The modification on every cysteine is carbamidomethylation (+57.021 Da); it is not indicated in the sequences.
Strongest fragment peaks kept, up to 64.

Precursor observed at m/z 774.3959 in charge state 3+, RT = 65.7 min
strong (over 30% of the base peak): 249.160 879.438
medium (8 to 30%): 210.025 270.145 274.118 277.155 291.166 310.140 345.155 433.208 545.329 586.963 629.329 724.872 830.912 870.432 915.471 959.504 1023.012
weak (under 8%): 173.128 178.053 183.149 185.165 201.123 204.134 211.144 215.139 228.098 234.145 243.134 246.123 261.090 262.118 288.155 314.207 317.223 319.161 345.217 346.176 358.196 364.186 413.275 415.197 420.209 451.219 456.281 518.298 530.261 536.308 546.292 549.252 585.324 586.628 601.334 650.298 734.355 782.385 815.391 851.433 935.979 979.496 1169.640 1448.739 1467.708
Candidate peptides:
- YLSSLPPDERPFGLVTEESGK (firm, 99%)
Mods: none
Molecular formula: C104H161N25O35
Error: +3.1 ppm
Explained intensity: 66%
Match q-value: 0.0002
Fragment annotation:
879.438 → y16^2
249.160 → a2
1023.012 → y19^2
277.155 → b2
724.872 → y13^2
830.912 → y15^2
270.145 → int LSS-H2O
291.166 → y3
433.208 → b4-H2O
870.432 → y16-H2O^2
310.140 → int PPD
183.149 → int LP-CO
211.144 → int LP
201.123 → int LS
650.298 → y6
346.176 → b3-H2O
979.496 → y18^2
364.186 → b3
451.219 → b4
782.385 → y14^2
420.209 → y4
935.979 → y17^2
204.134 → y2
314.207 → int LVT
546.292 → b5-H2O
288.155 → int LSS
1448.739 → y13
173.128 → int LS-CO
549.252 → y5

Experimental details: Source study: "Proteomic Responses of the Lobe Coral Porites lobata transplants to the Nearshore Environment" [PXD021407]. Species of origin: Porites lobata. The sample: material: coral fragment; extract: host S9 post-mitochondrial protein fraction, tryptic digest. The peptides come from proteins digested with trypsin. Spectra from Q Exactive, fragmentation method HCD.